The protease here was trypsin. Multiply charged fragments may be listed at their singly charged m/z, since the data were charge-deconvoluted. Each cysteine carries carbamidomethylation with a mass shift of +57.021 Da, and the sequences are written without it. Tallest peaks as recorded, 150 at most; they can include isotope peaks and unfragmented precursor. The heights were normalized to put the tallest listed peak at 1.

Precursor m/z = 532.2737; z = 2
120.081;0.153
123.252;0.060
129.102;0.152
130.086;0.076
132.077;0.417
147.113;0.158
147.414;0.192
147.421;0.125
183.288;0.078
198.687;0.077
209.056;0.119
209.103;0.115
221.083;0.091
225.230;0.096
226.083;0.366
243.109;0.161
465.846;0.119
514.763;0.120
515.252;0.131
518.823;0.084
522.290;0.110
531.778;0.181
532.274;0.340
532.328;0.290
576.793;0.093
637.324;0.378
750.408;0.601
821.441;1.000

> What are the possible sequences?
NQAIDN[Deamidated]FLK (very likely)

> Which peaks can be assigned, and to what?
{"147.113": "y1", "522.290": "y4", "637.324": "y5", "750.408": "y6", "821.441": "y7", "243.109": "b2", "129.102": "y1-H2O", "130.086": "y1-NH3", "226.083": "b2-NH3", "532.274": "precursor^2", "120.081": "F immonium"}

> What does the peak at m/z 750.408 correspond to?
Ion y6 is the peak at m/z 750.408: the last 6 residues (IDNFLK), charge 1+.

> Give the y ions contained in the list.
y1, y4, y5, y6 and y7.